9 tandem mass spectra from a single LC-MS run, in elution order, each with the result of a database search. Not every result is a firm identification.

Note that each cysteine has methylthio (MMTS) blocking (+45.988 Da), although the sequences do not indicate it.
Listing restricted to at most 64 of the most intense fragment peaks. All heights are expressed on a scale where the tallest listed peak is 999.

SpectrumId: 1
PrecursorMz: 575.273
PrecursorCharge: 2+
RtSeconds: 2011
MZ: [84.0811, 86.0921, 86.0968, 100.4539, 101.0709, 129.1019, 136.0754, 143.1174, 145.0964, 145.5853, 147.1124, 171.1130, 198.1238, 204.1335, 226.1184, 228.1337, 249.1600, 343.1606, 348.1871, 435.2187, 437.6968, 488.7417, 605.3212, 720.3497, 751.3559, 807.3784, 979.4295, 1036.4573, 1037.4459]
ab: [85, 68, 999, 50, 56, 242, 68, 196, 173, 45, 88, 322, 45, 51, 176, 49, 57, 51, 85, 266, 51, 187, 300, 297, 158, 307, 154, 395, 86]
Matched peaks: 147.11 (y_1), 204.13 (y_2), 348.19 (y_4), 435.22 (y_5), 605.32 (y_7), 720.35 (y_8), 807.38 (y_9), 979.43 (y_11), 1036.46 (y_12), 171.11 (b_2), 228.13 (b_3), 343.16 (b_4), 129.10 (y_1-H2O), 143.12 (a_2), 84.08 (imm K-NH3), 86.10 (imm L/I)
Best match: LGGDSN[+0.9840]GISSGGK
Estimated confidence: confident, 99%
Chemical formula: C45H76N14O21
Monoisotopic mass: 1148.5309 Da
Cleavages seen: 10 of 12
Taxon: Saccharomyces cerevisiae
Measured neutral mass: 1148.531 Da

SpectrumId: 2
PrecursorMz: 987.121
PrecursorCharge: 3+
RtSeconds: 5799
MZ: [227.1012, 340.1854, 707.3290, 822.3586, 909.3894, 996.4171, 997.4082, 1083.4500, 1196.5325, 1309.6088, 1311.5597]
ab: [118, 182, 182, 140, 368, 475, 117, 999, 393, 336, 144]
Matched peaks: 707.33 (y_8), 822.36 (y_9), 909.39 (y_10), 996.42 (y_11), 1083.45 (y_12), 1196.53 (y_13), 1309.61 (y_14), 1311.56 (b_12), 227.10 (internal PE), 340.19 (internal PEI)
Best match: ATPN[+0.9840]GDKM[+15.9949]QYSTPEILLSSSDSGSNAGSK
Estimated confidence: fairly confident, 85%
Chemical formula: C121H195N33O51S
Monoisotopic mass: 2958.3400 Da
Cleavages seen: 8 of 28
Taxon: Saccharomyces cerevisiae
Measured neutral mass: 2958.341 Da

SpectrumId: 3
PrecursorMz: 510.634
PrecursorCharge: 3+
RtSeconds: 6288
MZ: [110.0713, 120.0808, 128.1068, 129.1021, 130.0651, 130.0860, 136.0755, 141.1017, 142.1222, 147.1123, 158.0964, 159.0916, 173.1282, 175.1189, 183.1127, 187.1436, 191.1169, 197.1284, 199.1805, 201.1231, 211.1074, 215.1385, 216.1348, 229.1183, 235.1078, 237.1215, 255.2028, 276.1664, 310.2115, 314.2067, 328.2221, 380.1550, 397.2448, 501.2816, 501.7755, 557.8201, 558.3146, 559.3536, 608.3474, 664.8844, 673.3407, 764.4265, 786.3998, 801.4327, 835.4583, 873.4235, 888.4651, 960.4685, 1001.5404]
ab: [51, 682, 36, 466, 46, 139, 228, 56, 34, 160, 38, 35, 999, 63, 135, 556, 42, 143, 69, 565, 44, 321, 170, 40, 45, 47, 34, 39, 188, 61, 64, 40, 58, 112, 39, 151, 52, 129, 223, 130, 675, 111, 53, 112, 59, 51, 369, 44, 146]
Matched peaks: 175.12 (y_1), 276.17 (y_2), 673.34 (y_5), 801.43 (y_6), 888.47 (y_7), 1001.54 (y_8), 501.28 (y_8++), 557.82 (y_9++), 608.35 (y_10++), 664.88 (y_11++), 201.12 (b_2), 314.21 (b_3), 183.11 (b_2-H2O), 397.24 (b_4-H2O), 173.13 (a_2), 187.14 (internal IT-CO), 197.13 (internal IT-H2O), 215.14 (internal IT), 216.13 (internal SK), 310.21 (internal IIT-H2O), 328.22 (internal IIT), 110.07 (imm H), 136.08 (imm Y)
Best match: SIITLLSKPYHTR via the M+1 peak
Estimated confidence: confident, 99%
Chemical formula: C70H117N19O19
Monoisotopic mass: 1527.8773 Da
Cleavages seen: 9 of 12
Taxon: Saccharomyces cerevisiae
Measured neutral mass: 1528.880 Da (M+1 peak)

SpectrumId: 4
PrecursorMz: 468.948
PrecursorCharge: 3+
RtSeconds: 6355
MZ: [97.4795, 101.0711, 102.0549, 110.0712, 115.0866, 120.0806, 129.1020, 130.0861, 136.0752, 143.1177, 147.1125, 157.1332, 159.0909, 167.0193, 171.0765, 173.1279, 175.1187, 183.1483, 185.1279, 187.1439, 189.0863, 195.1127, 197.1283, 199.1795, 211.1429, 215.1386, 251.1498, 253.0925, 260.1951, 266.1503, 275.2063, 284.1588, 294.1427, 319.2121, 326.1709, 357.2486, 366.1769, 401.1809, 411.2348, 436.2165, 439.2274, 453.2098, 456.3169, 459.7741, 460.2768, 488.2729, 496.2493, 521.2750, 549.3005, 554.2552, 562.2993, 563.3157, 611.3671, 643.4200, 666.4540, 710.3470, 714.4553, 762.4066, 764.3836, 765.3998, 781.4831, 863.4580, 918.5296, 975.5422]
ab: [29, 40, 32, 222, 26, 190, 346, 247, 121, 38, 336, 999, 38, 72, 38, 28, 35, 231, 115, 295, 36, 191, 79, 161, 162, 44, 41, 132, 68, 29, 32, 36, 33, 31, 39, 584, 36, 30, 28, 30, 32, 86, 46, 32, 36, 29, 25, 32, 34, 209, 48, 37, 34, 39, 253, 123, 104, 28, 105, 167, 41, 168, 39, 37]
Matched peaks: 147.11 (y_1), 260.20 (y_2), 357.25 (y_3), 456.32 (y_4), 666.45 (y_6), 781.48 (y_7), 918.53 (y_8), 459.77 (y_8++), 185.13 (b_2), 129.10 (y_1-H2O), 130.09 (y_1-NH3), 157.13 (a_2), 171.08 (internal TS-H2O), 183.15 (internal PL-CO), 187.14 (internal IT-CO), 189.09 (internal TS), 197.13 (internal VP), 211.14 (internal PL), 215.14 (internal IT), 251.15 (internal LH), 253.09 (internal HD), 326.17 (internal DPL), 366.18 (internal LHD), 439.23 (internal TSLH), 453.21 (internal SLHD), 110.07 (imm H), 460.28 (y_8++ 13C)
Best match: AITSLHDPLVPIK via the M+1 peak
Estimated confidence: confident, 99%
Chemical formula: C65H110N16O18
Monoisotopic mass: 1402.8184 Da
Cleavages seen: 8 of 12
Taxon: Saccharomyces cerevisiae
Measured neutral mass: 1403.822 Da (M+1 peak)

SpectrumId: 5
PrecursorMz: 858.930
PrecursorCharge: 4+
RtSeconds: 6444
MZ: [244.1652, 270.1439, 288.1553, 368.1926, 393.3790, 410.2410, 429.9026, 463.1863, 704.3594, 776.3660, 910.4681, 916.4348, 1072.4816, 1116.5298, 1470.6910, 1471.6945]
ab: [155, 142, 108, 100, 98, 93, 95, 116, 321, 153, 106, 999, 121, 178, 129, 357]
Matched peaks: 244.17 (y_2), 704.36 (y_8), 916.43 (y_10), 1470.69 (y_15), 1116.53 (y_21++), 288.16 (b_3), 270.14 (b_3-H2O), 410.24 (internal PALQ), 463.19 (internal SLM[+15.9949]D), 1471.69 (y_15 13C)
Best match: SLSLM[+15.9949]DPALQKPFNQKFPNSQQPDSAGASSPK via the M+1 peak
Estimated confidence: tentative, 60%
Measured neutral mass: 3431.691 Da (M+1 peak)

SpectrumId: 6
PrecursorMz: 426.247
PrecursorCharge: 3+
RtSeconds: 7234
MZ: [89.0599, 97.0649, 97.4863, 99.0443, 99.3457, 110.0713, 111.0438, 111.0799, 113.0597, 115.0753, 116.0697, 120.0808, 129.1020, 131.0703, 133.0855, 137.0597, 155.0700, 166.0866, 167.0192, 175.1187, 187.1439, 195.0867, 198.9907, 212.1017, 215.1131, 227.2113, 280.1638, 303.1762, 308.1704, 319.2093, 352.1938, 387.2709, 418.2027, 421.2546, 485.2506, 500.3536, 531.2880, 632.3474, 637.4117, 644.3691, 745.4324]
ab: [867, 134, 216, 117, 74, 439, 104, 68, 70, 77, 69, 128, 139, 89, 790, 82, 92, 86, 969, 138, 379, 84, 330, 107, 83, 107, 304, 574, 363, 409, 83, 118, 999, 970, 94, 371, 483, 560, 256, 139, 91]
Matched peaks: 175.12 (y_1), 303.18 (y_3), 418.20 (y_4), 531.29 (y_5), 644.37 (y_6), 195.09 (b_2), 308.17 (b_3), 421.25 (b_4), 632.35 (b_6), 745.43 (b_7), 215.11 (y_2-NH3), 212.10 (internal PN), 110.07 (imm H)
Best match: HGLIPNLLDAGR via the M+1 peak
Estimated confidence: confident, 99%
Chemical formula: C56H94N18O16
Monoisotopic mass: 1274.7095 Da
Cleavages seen: 8 of 11
Taxon: Saccharomyces cerevisiae
Measured neutral mass: 1275.719 Da (M+1 peak)

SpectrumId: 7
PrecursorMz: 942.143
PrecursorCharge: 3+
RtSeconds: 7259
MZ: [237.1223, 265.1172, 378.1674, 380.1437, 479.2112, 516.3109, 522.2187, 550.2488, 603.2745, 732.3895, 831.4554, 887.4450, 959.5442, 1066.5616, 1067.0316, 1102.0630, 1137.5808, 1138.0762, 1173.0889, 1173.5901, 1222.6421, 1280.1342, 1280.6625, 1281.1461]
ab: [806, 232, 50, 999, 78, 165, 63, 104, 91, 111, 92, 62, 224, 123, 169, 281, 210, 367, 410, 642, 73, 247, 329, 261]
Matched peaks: 516.31 (y_4), 732.39 (y_6), 831.46 (y_7), 959.54 (y_8), 1102.06 (y_19++), 1137.58 (y_20++), 1173.09 (y_21++), 1222.64 (y_22++), 1280.13 (y_23++), 265.12 (b_2), 380.14 (b_3), 479.21 (b_4), 550.25 (b_5), 603.27 (b_6-H2O), 237.12 (a_2), 378.17 (internal YDV), 1138.08 (y_20++ 13C), 1173.59 (y_21++ 13C)
Best match: TYDVAAASVTNREEELDKVTDVIER via the M+1 peak
Estimated confidence: fairly confident, 90%
Chemical formula: C119H195N33O46
Monoisotopic mass: 2822.3934 Da
Cleavages seen: 9 of 24
Taxon: Saccharomyces cerevisiae
Measured neutral mass: 2823.407 Da (M+1 peak)

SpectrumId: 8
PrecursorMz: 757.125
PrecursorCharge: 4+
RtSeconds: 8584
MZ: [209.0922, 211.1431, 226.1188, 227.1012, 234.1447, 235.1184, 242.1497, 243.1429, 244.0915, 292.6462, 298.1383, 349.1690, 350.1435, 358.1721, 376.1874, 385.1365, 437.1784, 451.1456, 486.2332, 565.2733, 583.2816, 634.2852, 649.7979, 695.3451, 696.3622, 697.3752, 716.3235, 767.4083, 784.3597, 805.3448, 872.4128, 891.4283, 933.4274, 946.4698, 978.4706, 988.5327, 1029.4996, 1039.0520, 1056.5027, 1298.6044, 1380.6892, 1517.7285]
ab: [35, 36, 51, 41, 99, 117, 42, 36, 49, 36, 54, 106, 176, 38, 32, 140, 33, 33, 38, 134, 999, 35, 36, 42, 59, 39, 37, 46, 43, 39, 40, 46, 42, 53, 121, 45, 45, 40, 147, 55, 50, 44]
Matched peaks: 234.14 (y_2), 349.17 (y_3), 486.23 (y_4), 583.28 (y_5), 696.36 (y_6), 767.41 (y_7), 1029.50 (y_9), 1298.60 (y_12), 649.80 (y_12++), 243.14 (b_2), 358.17 (b_3), 634.29 (b_5), 805.34 (b_7), 1380.69 (b_12), 1517.73 (b_13), 1056.50 (b_19++), 565.27 (y_5-H2O), 226.12 (b_2-NH3), 211.14 (internal PL), 235.12 (internal HP), 350.14 (internal PHD), 385.14 (internal PN[+0.9840]GD), 437.18 (internal PHDS)
Best match: NKDEFGNFTITLHPLPN[+0.9840]GDFAIPHDSK
Estimated confidence: fairly confident, 90%
Chemical formula: C137H201N35O43
Monoisotopic mass: 3024.4618 Da
Cleavages seen: 15 of 26
Taxon: Saccharomyces cerevisiae
Measured neutral mass: 3024.471 Da

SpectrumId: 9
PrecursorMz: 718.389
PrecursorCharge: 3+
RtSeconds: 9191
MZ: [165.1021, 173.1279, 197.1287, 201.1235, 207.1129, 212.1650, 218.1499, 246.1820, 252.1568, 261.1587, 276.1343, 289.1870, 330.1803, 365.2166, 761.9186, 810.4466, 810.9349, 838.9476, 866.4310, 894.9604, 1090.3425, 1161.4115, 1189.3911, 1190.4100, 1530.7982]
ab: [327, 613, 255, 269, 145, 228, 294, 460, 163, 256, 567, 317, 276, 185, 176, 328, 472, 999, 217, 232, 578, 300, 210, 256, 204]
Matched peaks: 218.15 (y_2), 289.19 (y_3), 761.92 (y_13++), 810.45 (y_14++), 838.95 (y_15++), 201.12 (b_2), 330.18 (b_3-H2O), 173.13 (a_2)
Best match: LSFQGPPETLRDYVLFAAK via the M+1 peak
Estimated confidence: fairly confident, 90%
Chemical formula: C101H154N24O28
Monoisotopic mass: 2151.1364 Da
Cleavages seen: 6 of 18
Taxon: Saccharomyces cerevisiae
Measured neutral mass: 2152.145 Da (M+1 peak)

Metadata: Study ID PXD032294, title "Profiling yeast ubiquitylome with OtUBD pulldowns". This one is from Saccharomyces cerevisiae. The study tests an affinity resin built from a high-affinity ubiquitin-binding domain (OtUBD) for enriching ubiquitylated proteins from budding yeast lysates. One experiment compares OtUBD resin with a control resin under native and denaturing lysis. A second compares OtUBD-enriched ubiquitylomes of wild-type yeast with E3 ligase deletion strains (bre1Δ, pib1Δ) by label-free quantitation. Yeast grown in YPD to mid-log phase and lysed by cryogrinding with NEM. Lysate was native or urea-denatured, then pulled down with OtUBD or control resin and eluted with glycine pH 2.5. Proteins were MMTS-alkylated, trypsin-digested and analysed by LC-MS/MS on a Q Exactive. Recorded for this sample: material: whole cell lysate, affinity pulldown eluate; medium: YPD; time: mid-exponential phase. Enzymatic digestion was performed using trypsin. Tandem mass spectra were obtained on Q Exactive.